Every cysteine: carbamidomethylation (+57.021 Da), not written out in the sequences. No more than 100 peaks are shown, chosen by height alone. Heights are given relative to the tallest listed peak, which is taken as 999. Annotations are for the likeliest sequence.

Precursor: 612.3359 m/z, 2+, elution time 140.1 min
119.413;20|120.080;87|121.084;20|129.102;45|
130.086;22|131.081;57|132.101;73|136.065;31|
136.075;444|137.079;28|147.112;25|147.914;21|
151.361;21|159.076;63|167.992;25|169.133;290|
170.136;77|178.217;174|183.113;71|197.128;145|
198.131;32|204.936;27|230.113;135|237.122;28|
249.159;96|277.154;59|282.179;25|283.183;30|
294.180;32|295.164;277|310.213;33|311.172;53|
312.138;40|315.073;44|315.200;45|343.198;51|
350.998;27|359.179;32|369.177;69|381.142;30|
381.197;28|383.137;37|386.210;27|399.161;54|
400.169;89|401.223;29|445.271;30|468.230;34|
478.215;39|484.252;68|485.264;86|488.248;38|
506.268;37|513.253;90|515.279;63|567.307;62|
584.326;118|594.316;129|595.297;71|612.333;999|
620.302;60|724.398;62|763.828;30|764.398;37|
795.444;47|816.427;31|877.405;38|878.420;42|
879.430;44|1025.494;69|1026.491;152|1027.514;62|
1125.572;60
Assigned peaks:
- y1 +I, 132.10
- y2 +Y, 295.16
- b2 +SA, 159.08
- b3 +A, 230.11
- b4 +I, 343.20
- b6 +YN, 620.30
- b8 +PV, 816.43
- y2-H2O, 277.15
- b5-H2O, 488.25
- a2, 131.08
- a4, 315.20
- parent(2+), 612.33
- internal-PVI, 310.21
- internal-NPV, 311.17
- immonium Y, 136.08
- immonium Y+i, 137.08
Putative peptide: SAAIYNPVIYI (confident)
Modifications: none | Elemental formula: C59H90N12O16 | Intensity explained: 42% | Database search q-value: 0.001 | Organism: Homo sapiens | Order not fixed by the main ion series: S1-A2, Y5-N6, P7-V8

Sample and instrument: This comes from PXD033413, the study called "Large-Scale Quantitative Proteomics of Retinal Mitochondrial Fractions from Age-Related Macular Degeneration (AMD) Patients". The sample originates from Homo sapiens. Experimental condition: material: retinal pigment epithelium, organelle-enriched fraction; clinical group: no AMD (Minnesota Grading System stage 1). The digestion used trypsin. Acquisition was done on Orbitrap Fusion Lumos.